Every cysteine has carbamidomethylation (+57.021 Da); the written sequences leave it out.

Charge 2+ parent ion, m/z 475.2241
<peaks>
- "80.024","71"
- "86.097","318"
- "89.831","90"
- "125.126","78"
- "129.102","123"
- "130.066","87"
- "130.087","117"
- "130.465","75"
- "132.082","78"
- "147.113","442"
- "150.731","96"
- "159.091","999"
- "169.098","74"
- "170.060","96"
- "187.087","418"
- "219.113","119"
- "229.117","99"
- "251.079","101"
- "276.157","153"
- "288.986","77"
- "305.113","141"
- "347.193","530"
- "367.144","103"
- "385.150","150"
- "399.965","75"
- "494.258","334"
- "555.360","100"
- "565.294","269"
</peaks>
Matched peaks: y1 +K 147.113, y2 +E 276.157, y3 +A 347.193, y4 +F 494.258, y5 +A 565.294, b3 +[Gln->pyro-Glu]-QSW 385.150, y1-H2O 129.102, y1-NH3 130.087, b3-H2O 367.144, int AF 219.113, W immonium 159.091
Plausible peptides:
1. [Gln->pyro-Glu]-QSWAFAEK [very high]
Modifications: cyclisation to pyroglutamate on the N-terminus
Error: -0.5 ppm
Explained intensity: 62%
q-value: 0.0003
Protein: Proteasome subunit beta (BJF96_g2146, A0A2J8CBR0)
Residues: 260-267
Species: Verticillium dahliae
Residues whose order the peaks leave open: Q1-W3

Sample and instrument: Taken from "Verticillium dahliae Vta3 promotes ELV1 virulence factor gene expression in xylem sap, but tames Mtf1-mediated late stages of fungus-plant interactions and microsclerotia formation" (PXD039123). The sample under study is from Verticillium dahliae JR2. Peptides were generated by digestion with trypsin. The mass spectrometer used for acquisition was Q Exactive HF. Fragments with a clear isotope pattern were recalculated as singly charged ions.